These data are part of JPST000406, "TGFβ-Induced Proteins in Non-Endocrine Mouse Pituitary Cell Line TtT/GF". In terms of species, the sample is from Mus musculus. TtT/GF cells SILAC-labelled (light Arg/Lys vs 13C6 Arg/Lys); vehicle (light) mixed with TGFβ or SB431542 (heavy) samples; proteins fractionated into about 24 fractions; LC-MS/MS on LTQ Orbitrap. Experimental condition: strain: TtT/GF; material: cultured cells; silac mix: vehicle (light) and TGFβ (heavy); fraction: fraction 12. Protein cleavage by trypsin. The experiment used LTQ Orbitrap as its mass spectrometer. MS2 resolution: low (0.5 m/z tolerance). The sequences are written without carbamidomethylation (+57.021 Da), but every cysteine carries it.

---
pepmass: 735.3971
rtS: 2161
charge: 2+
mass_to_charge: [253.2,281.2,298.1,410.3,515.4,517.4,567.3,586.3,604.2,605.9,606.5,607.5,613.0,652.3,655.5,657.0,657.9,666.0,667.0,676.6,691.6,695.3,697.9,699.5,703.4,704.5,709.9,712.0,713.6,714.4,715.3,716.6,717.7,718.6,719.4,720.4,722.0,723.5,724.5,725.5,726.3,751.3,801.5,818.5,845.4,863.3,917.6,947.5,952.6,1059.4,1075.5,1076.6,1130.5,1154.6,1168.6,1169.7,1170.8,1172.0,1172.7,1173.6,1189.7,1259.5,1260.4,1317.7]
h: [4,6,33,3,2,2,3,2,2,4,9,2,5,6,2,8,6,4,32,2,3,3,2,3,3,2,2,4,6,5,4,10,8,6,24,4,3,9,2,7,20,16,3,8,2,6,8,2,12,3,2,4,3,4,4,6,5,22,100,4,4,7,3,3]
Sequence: HCPSAVVPVELQK(+6) [99%]
PTMs: a heavy SILAC label on K13
Elemental formula: C58[13C]6H106N18O19S
Monoisotopic mass: 1468.7804 Da
Mass error: -0.5 ppm
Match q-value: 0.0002
Organism: Mus musculus
Measured neutral mass: 1468.780 Da
Stretches of unproven order: P3-A5, P8-V9
Peak identities: y2 (281.2) | y6 (719.4) | y7 (818.5) | y8 (917.6) | y11 (1172.7) | y12^2 (667.0) | b2 (298.1) | b6 (652.3) | b7 (751.3) | b9 (947.5) | b10 (1076.6) | b11 (1189.7) | b12 (1317.7) | y7-NH3 (801.5) | y11-H2O (1154.6) | precursor-H2O^2 (726.3) | y6 iso1 (720.4) | y11 iso1 (1173.6)